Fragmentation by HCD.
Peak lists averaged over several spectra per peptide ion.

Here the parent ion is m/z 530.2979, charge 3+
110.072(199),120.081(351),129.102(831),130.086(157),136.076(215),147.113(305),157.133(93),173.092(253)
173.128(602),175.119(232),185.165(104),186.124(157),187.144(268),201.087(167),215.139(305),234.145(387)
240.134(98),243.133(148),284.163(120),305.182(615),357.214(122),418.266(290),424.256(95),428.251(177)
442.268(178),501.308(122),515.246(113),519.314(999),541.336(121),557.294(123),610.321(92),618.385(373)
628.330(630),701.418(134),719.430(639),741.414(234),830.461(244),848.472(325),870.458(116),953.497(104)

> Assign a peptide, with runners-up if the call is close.
AEKIN(deam)ALETVTIASK (prob. 99%)

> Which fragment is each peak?
- y1, 147.113
- y2, 234.145
- y3, 305.182
- y4, 418.266
- y5, 519.314
- y6, 618.385
- y7, 719.430
- y8, 848.472
- b2, 201.087
- b4, 442.268
- b5, 557.294
- b6, 628.330
- b7, 741.414
- b8, 870.458
- y1-H2O, 129.102
- y1-NH3, 130.086
- y5-H2O, 501.308
- y7-H2O, 701.418
- y8-H2O, 830.461
- b4-H2O, 424.256
- b6-H2O, 610.321
- b9-H2O, 953.497
- a2, 173.092
- int(TI-CO), 187.144
- int(TI), 215.139
- int(LE), 243.133
- int(KIN(deam)), 357.214
- int(KIN(deam)A), 428.251

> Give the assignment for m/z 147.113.
Identity of m/z 147.113: y1 - the last residue (K), charge 1+.